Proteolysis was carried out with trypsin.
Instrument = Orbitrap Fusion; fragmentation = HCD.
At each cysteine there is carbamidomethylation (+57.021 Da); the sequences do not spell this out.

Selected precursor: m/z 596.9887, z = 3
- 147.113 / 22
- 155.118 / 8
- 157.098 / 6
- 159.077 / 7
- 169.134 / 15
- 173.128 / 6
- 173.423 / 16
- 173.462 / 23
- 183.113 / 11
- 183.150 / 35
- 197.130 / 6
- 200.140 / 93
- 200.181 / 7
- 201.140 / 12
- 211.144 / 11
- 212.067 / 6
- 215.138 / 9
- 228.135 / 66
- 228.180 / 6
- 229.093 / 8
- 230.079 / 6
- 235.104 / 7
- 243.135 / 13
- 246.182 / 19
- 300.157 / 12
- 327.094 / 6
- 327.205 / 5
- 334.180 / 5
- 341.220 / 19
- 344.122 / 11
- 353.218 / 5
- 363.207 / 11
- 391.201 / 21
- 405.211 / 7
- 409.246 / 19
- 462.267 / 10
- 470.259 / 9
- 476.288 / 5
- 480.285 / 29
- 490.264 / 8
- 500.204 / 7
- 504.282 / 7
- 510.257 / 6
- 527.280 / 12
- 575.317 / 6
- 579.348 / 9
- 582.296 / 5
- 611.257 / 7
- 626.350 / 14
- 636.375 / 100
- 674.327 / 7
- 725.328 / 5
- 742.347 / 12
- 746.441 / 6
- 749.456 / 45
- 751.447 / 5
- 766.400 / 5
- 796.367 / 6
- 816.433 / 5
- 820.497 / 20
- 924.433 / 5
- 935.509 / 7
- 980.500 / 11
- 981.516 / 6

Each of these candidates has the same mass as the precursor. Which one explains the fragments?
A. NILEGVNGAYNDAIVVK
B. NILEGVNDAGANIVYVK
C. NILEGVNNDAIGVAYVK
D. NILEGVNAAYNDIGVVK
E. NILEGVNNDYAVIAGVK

Best fit: C
Matches among the b and y ions: 9 for A, 9 for B, 15 for C, 9 for D and 10 for E.

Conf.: almost certain, 99%
Matched peaks: y(6) = 636.375, a(2) = 200.140, b(2) = 228.135, y(7) = 749.456, y(4) = 480.285, y(1) = 147.113, int. GVAY = 391.201, y(8) = 820.497, y(2) = 246.182, b(3) = 341.220, y(3) = 409.246, b(6) = 626.350, int. LE = 243.135, b(5) = 527.280, int. LEG = 300.157, int. NND = 344.122, b(4) = 470.259, y(5) = 579.348, int. LE-CO = 215.138, int. NN = 229.093, y(9) = 935.509, int. ND = 230.079, int. GV = 157.098, b(5)-NH3 = 510.257, y(11)++ = 582.296